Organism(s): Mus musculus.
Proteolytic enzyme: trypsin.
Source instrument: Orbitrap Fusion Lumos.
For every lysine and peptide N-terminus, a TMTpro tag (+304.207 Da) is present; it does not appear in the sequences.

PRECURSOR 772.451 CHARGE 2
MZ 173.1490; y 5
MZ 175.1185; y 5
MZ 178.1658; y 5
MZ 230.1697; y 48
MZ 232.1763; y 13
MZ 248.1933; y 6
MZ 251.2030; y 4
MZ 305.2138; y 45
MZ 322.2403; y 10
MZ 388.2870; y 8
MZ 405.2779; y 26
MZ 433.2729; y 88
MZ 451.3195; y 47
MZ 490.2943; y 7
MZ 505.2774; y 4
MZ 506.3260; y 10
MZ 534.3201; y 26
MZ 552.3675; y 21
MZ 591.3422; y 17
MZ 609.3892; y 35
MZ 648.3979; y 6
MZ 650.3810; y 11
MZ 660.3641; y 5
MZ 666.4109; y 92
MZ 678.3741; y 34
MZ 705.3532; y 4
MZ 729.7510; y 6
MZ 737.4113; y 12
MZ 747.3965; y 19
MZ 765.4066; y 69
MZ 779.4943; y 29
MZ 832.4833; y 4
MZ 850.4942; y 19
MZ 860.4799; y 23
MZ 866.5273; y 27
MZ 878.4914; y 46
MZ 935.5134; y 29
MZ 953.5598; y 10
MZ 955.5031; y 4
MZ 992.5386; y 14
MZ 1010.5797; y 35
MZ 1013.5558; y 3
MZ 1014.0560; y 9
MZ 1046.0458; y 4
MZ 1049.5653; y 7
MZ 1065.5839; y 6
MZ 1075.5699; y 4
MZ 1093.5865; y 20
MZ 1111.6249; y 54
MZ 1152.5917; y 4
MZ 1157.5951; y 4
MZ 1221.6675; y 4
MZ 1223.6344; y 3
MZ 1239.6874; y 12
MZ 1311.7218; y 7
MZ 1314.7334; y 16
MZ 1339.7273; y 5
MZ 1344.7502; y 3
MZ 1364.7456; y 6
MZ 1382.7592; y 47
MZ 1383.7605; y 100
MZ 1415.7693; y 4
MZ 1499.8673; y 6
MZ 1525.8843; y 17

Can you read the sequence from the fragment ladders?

Precursor (2+) at m/z 772.451: neutral mass 1542.887 Da.

With water plus a proton (19.018) as the starting point, the y ladder from the C-terminus reads:
y1 451.3195: +432.3017 = K(+304.21)
y2 552.3675: +101.0480 = T
y3 609.3892: +57.0217 = G
y4 666.4109: +57.0217 = G
y5 779.4943: +113.0834 = L/I
y6 866.5273: +87.0330 = S
y7 953.5598: +87.0325 = S
y8 1010.5797: +57.0199 = G
y9 1111.6249: +101.0452 = T
End of the y ladder to MH+: 432.27 = Q with the terminal +304.21

b series from the N-terminal end, starting value H+ (1.007):
b1 433.2729: +432.2656 = Q with the terminal +304.21
b2 534.3201: +101.0472 = T
b3 591.3422: +57.0221 = G
b4 678.3741: +87.0319 = S
b5 765.4066: +87.0325 = S
b6 878.4914: +113.0848 = L/I
b7 935.5134: +57.0220 = G
b8 992.5386: +57.0252 = G
b9 1093.5865: +101.0479 = T
What remains between the final b ion and the whole peptide (MH+, less water)? 432.30 = K(+304.21)

The peptide matched here is QTGSSIGGTK; its mass is calculated as 1542.886 Da. Note that the steps do not separate L from I.

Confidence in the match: confident, 99%
Fragment ions:
305.2138 → cleaved tag
405.2779 → a1
433.2729 → b1
451.3195 → y1
506.3260 → a2
534.3201 → b2
552.3675 → y2
591.3422 → b3
609.3892 → y3
648.3979 → y4-H2O
650.3810 → a4
660.3641 → b4-H2O
666.4109 → y4
678.3741 → b4
737.4113 → a5
747.3965 → b5-H2O
765.4066 → b5
779.4943 → y5
850.4942 → a6
860.4799 → b6-H2O
866.5273 → y6
878.4914 → b6
935.5134 → b7
953.5598 → y7
992.5386 → b8
1010.5797 → y8
1065.5839 → a9
1075.5699 → b9-H2O
1093.5865 → b9
1111.6249 → y9